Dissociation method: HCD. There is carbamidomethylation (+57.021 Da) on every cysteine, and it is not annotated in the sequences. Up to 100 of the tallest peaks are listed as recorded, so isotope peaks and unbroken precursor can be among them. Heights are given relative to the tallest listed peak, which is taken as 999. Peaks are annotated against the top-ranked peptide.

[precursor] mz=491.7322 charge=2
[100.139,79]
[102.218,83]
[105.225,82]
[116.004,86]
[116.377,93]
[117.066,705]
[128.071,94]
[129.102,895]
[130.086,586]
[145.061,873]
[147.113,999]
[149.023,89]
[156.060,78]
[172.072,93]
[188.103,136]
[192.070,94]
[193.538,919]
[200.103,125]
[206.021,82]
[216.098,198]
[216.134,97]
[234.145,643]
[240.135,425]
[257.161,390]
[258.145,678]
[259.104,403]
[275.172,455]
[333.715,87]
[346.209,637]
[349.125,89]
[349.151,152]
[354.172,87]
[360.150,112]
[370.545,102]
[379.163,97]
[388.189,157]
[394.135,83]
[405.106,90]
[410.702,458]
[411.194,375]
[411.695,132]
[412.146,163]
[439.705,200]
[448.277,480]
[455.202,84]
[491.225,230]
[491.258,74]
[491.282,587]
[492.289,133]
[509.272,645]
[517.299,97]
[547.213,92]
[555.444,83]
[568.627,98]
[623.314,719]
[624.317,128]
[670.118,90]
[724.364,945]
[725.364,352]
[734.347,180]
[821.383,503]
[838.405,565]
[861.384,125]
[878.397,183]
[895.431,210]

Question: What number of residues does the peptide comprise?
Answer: The peptide is 9 residues long.

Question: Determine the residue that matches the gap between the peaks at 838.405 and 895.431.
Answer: Difference 57.026, in line with glycine (G) (residue mass 57.021).

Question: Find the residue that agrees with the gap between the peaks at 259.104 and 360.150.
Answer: The gap comes to 101.046. The residue that fits is threonine (T), residue mass 101.048.

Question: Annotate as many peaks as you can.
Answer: 117.066 a2, 129.102 y1-H2O, 130.086 y1-NH3, 145.061 b2, 147.113 y1, 172.072 internal GN, 188.103 internal NT-CO, 200.103 internal AQ, 216.098 internal NT, 257.161 y2-H2O, 258.145 y2-NH3, 259.104 b3, 275.172 y2, 346.209 y3, 349.151 internal NYA, 354.172 y6-NH3(2+), 360.150 b4, 379.163 internal TNY, 410.702 y7-H2O(2+), 411.194 y7-NH3(2+), 411.695 y7-NH3(2+)+i, 439.705 y8-NH3(2+), 491.258 y4-H2O, 509.272 y4, 623.314 y5, 624.317 y5+i, 724.364 y6, 725.364 y6+i, 821.383 y7-NH3, 838.405 y7, 878.397 y8-NH3, 895.431 y8

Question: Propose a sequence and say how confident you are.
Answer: SGNTNYAQK, very strong

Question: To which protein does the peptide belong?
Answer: Immunoglobulin heavy variable 1-58 (IGHV1-58, A0A0C4DH39), residues 74 to 82.